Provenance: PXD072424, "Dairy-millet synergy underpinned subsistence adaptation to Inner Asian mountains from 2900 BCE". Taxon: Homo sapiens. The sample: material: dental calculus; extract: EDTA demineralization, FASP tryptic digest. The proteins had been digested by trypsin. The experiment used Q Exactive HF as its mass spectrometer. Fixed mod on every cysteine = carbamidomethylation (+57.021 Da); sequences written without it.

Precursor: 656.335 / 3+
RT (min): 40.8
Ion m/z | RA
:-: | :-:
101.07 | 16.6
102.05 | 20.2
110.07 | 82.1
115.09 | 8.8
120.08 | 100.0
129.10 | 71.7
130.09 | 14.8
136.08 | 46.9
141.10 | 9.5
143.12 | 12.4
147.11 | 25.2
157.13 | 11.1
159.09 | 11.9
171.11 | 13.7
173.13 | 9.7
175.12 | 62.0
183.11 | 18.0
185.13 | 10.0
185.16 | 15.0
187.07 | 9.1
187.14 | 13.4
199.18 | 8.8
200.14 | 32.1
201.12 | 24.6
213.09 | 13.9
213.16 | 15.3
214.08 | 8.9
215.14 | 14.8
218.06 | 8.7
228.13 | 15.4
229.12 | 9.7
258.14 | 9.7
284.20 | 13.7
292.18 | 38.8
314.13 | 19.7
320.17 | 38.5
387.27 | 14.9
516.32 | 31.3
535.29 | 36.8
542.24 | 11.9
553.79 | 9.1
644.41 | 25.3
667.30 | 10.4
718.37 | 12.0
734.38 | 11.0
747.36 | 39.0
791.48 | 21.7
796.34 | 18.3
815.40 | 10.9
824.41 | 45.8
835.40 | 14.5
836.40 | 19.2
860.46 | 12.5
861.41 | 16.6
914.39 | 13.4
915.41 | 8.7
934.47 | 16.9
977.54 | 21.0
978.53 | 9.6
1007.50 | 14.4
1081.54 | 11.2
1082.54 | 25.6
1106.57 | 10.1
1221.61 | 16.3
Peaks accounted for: no assignments
Putative peptide: no reliable match